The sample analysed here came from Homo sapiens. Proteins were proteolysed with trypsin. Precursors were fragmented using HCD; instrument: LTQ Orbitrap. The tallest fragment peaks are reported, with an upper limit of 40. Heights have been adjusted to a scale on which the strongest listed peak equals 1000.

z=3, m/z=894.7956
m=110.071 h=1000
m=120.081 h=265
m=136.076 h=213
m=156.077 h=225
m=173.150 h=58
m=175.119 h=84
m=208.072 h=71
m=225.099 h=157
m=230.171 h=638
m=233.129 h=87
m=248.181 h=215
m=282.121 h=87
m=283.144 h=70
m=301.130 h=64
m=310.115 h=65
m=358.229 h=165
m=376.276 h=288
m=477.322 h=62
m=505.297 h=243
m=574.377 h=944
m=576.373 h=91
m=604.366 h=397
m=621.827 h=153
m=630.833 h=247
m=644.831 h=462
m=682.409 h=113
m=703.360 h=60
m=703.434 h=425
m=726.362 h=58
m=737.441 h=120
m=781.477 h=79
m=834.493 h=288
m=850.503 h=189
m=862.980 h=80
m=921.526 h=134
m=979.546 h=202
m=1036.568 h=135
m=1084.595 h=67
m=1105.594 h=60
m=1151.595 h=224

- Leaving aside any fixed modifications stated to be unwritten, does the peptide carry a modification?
  Yes, it is modified: a TMT 6/10/11-plex tag on the N-terminus, deamidation on N8 and a TMT 6/10/11-plex tag on K18.

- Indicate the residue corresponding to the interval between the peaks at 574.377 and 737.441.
  They sit 163.064 apart, and that matches tyrosine (Y) (residue mass 163.063).

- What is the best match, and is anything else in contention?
  [TMT6plex]-QFVVFEGN[Deamidated]HYFYSPYPTK[TMT6plex]
Confidence in the match: firm, 99%

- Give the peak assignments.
  376.276  y1
477.322  y2
574.377  y3
737.441  y4
834.493  y5
921.526  y6
1084.595  y7
358.229  b1
505.297  b2
604.366  b3
703.434  b4
850.503  b5
979.546  b6
1036.568  b7
1151.595  b8
644.831  b9^2
726.362  b10^2
576.373  a3
301.130  int(HY)
310.115  int(GN[Deamidated]H)
110.071  Imm-H
120.081  Imm-F
136.076  Imm-Y
230.171  cleaved tag